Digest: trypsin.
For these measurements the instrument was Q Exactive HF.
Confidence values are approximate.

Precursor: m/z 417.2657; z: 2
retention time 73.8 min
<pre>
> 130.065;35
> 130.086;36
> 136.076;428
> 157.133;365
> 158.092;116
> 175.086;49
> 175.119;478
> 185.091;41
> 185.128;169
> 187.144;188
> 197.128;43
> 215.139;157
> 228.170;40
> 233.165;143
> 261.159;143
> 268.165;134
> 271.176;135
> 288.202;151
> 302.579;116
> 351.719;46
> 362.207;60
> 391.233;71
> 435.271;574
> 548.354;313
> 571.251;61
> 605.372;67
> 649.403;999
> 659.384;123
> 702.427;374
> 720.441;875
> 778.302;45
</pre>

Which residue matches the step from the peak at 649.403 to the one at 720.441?
They sit 71.038 apart, and that matches alanine (A) (residue mass 71.037).

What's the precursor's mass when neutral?
832.517 Da, where the mass equals 2 times (m/z − 1.00728).

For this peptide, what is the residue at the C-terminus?
Arginine (R)

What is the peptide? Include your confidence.
LATLFLR
Posterior probability: 0.99

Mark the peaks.
157.133 is a_2, 158.092 is y_1-17, 175.119 is y_1, 185.128 is b_2, 187.144 is TL-28 internal, 197.128 is TL-18 internal, 215.139 is TL internal, 233.165 is LF-28 internal, 261.159 is LF internal, 268.165 is b_3-18, 271.176 is y_2-17, 288.202 is y_2, 351.719 is y_6-18^2, 362.207 is TLF internal, 435.271 is y_3, 548.354 is y_4, 649.403 is y_5, 702.427 is y_6-18, 720.441 is y_6